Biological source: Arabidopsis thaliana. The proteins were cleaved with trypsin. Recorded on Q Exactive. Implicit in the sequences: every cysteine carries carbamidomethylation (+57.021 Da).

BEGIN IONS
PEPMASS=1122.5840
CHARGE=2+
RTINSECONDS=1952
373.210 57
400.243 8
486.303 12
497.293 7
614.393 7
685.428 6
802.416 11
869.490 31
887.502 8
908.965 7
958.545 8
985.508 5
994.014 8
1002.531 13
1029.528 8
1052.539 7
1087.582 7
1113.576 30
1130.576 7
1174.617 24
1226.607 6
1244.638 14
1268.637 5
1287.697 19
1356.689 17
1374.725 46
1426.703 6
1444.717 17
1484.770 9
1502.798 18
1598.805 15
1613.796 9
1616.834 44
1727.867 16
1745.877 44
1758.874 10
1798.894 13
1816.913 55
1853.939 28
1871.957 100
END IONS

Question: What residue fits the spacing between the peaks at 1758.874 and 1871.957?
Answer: For a gap of 113.083, the match is leucine or isoleucine (L/I), with residue mass 113.084.

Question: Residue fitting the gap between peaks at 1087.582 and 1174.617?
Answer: Gap: 87.035 | Match: serine (S) | Residue mass: 87.032

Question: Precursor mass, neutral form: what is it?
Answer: 2243.153 Da = 2 × (m/z − 1.00728).

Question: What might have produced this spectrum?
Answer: VSAGLAENQSLSEAWSKIPEK
ID confidence: confident

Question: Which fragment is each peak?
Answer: 1871.957 b18, 373.210 y3, 1816.913 y16, 1374.725 y12, 1745.877 y15, 1616.834 y14, 869.490 y7-18, 1113.576 parent-18^2, 1853.939 b18-18, 1174.617 y10, 1287.697 y11, 1502.798 y13, 1727.867 y15-18, 1798.894 y16-18, 1758.874 b17, 1484.770 y13-18, 958.545 y8, 1029.528 y19^2, 887.502 y7, 994.014 y18^2, 908.965 y16^2, 1052.539 b11-18, 1087.582 y9, 614.393 y5, 985.508 y18-17^2